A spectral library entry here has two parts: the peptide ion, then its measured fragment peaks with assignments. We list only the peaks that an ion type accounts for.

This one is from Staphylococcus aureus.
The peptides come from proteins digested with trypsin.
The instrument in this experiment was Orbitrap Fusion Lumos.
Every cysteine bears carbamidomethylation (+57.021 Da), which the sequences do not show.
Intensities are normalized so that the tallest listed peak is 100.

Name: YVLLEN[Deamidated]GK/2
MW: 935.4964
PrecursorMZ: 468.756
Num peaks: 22
129.102 6 y_1-H2O
136.075 82 Imm-Y
147.113 4 y_1
185.163 2 int. VL-CO
199.180 9 int. LL-CO
204.134 29 y_2
213.159 2 int. VL
227.175 8 int. LL
235.144 100 a_2
263.139 26 b_2
301.151 5 y_3-H2O
319.162 50 y_3
356.218 2 int. LLE
376.222 3 b_3
430.194 24 y_4-H2O
448.205 33 y_4
471.246 3 int. LLEN[Deamidated]
543.277 6 y_5-H2O
561.290 31 y_5
656.365 17 y_6-H2O
674.375 82 y_6
773.445 16 y_7
Chance of being right: 0.99

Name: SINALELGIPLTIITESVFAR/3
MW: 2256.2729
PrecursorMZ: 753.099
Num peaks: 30
120.080 10 Imm-F
173.128 15 a_2
175.119 6 y_1
183.149 9 int. IP-CO
186.089 5 int. NA
187.144 8 int. LT-CO
201.123 7 b_2
211.145 6 int. IP
215.139 8 int. LT
243.134 5 int. LE
284.197 5 int. LGI
294.181 16 int. PLT-H2O
299.172 7 int. INA
312.192 13 int. PLT
315.168 12 b_3
386.205 11 b_4
393.225 6 y_3
492.292 6 y_4
499.287 5 b_5
579.326 24 y_5
708.370 29 y_6
780.426 10 b_8-H2O
798.435 13 b_8
809.417 100 y_7
911.530 9 b_9
922.501 81 y_8
1035.586 29 y_9
1136.631 42 y_10
1249.723 6 y_11
1346.770 56 y_12
Chance of being right: 0.99

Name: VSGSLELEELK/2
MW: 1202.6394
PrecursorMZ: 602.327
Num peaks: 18
129.103 24 y_1-H2O
147.113 7 y_1
159.114 19 a_2
169.097 4 b_2-H2O
173.129 23 int. SL-CO
187.108 18 b_2
201.124 8 int. SL
242.188 5 y_2-H2O
243.134 6 int. LE
260.198 6 y_2
371.229 9 y_3-H2O
518.288 14 y_4
631.372 25 y_5
760.425 38 y_6
873.499 30 y_7
960.542 21 y_8
1017.552 93 y_9
1104.586 100 y_10
Chance of being right: 0.99